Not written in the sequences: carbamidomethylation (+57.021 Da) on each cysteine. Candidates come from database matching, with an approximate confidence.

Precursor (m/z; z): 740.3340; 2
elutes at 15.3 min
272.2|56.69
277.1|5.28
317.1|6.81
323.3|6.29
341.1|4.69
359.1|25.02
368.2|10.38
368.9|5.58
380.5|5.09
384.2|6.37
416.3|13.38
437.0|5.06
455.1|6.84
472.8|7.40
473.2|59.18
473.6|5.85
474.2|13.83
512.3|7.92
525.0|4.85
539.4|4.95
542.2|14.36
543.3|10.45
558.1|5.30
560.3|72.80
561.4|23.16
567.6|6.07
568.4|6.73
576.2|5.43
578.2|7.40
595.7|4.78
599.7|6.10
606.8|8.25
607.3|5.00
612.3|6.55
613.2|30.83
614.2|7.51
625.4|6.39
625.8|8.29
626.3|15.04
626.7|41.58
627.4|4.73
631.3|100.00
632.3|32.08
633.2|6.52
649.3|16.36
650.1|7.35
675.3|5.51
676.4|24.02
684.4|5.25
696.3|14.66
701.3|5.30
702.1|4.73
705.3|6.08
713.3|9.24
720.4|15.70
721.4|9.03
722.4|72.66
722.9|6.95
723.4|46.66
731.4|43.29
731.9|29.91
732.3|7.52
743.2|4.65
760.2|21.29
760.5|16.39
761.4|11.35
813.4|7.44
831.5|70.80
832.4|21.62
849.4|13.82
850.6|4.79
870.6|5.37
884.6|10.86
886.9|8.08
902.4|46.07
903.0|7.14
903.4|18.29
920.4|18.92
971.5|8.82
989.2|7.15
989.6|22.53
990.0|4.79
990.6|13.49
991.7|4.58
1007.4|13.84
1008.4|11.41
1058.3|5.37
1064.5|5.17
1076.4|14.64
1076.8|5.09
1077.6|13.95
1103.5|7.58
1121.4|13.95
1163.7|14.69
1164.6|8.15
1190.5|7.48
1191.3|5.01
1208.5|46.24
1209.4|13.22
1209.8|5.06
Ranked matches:
  ASASSSSAAEASGGSPR - confident, 99%
Chemical formula: C56H94N20O27
Calculated monoisotopic mass: 1478.6597 Da
Precursor mass error: -4.2 ppm
Bonds covered: 13 of 16
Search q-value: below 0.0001
Source protein: Uncharacterized protein (AB1Y20_012930, A0AB34IMR4)
Organism: Prymnesium parvum
Observed mass: 1478.653 Da
Stretches of unproven order: A1-A3, P16-R17
Peak annotations: 631.3: y7; 560.3: y6; 831.5: y9; 473.2: y5; 272.2: y2; 1208.5: b15; 902.4: y10; 731.4: precursor-H2O++; 632.3: y7 M+1; 359.1: y3; 561.4: y6 M+1; 989.6: y11; 832.4: y9 M+1; 760.2: y8; 920.4: b11; 649.3: b8; 720.4: b9; 1163.7: y13; 1076.4: y12; 542.2: y6-H2O; 1121.4: b14; 1007.4: b12; 849.4: b10; 416.3: y4; 1209.4: b15 M+1; 721.4: b9 M+1; 971.5: y11-H2O; 625.8: y14++; 1164.6: y13 M+1; 1103.5: b14-H2O; 1190.5: b15-H2O; 813.4: y9-H2O; 578.2: b7; 650.1: b8 M+1; 1064.5: b13; 1191.3: b15-H2O M+1; 850.6: b10 M+1

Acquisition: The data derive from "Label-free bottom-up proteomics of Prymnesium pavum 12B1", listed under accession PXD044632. The analysed material came from Prymnesium parvum. Sample conditions: strain: 12B1; material: lyophilized cell pellet; extract: tryptic peptides (urea/SDS lysate). Digestion enzyme: trypsin. Precursors were fragmented using CID; instrument: Orbitrap Fusion. Fragment masses are of low resolution, good to about 0.5 m/z.